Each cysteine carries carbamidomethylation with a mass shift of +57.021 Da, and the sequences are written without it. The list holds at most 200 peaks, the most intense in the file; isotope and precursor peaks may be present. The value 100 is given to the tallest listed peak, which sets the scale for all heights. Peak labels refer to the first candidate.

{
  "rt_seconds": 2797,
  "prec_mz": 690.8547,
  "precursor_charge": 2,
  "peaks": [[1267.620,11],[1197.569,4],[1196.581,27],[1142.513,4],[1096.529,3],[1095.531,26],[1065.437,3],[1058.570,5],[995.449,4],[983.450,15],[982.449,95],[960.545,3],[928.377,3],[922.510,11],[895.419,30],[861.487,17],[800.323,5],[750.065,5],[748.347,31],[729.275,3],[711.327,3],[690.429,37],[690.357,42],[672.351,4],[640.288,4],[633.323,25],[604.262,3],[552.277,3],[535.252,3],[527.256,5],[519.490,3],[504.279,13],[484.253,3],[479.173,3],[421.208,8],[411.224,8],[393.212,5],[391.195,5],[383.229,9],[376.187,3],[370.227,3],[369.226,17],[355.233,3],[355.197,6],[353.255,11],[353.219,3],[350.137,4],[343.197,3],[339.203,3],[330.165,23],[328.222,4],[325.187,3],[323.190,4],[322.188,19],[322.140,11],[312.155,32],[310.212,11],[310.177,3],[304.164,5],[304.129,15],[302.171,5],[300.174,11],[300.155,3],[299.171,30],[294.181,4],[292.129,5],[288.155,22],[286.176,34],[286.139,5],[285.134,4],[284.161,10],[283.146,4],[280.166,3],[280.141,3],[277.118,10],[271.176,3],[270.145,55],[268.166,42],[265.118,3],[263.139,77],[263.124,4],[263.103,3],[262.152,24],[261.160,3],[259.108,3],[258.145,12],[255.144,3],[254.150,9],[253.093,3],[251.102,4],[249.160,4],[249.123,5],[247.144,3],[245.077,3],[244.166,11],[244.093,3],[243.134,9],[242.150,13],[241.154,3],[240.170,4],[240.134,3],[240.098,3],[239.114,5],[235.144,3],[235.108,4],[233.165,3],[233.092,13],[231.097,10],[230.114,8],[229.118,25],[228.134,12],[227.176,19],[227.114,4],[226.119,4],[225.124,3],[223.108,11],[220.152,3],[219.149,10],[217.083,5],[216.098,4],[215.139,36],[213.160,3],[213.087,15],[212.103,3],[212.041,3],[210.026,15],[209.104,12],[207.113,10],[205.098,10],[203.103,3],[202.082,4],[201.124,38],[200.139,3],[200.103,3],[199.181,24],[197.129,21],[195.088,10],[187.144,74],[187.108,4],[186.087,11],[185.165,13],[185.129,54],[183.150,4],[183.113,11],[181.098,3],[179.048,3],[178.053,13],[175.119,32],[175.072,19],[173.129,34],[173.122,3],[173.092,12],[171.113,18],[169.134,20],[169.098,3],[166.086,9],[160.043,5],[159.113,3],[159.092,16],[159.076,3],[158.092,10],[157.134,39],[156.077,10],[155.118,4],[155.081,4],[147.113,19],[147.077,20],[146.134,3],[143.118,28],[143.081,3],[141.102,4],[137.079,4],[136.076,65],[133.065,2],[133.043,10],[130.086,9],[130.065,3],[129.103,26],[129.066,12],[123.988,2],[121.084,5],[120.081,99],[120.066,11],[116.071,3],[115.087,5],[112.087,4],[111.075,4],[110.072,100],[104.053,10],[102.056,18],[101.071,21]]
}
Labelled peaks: 102.056 E immonium, 112.087 R-NH3 immonium, 120.081 F immonium, 121.084 F immonium M+1, 157.134 a2, 158.092 y1-NH3, 175.119 y1, 185.129 b2, 262.152 y2, 268.166 b3-H2O, 284.161 internal TLS-H2O, 286.176 b3, 302.171 internal TLS, 312.155 internal LES-H2O, 330.165 internal LES, 350.137 internal SFD, 391.195 y3, 504.279 y4, 633.323 y5, 748.347 y6, 895.419 y7, 982.449 y8, 983.450 y8 M+1, 1095.531 y9, 1096.529 y9 M+1, 1196.581 y10, 1267.620 y11
Candidate: IATLSFDELESR
Probability correct: 99%
Modified residues: none
Elemental formula: C60H97N15O22
Calculated mass: 1379.6933 Da
Precursor error: +1.1 ppm
Measured neutral mass: 1379.695 Da
Stretches of unproven order: none

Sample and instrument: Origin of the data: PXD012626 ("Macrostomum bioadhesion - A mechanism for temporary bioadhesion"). The analysed material came from Macrostomum lignano. Recorded for this sample: strain: DV1; material: tail tissue; extract: deglycosylated. Protein cleavage by trypsin. Spectra were acquired by HCD fragmentation; the instrument was Q Exactive.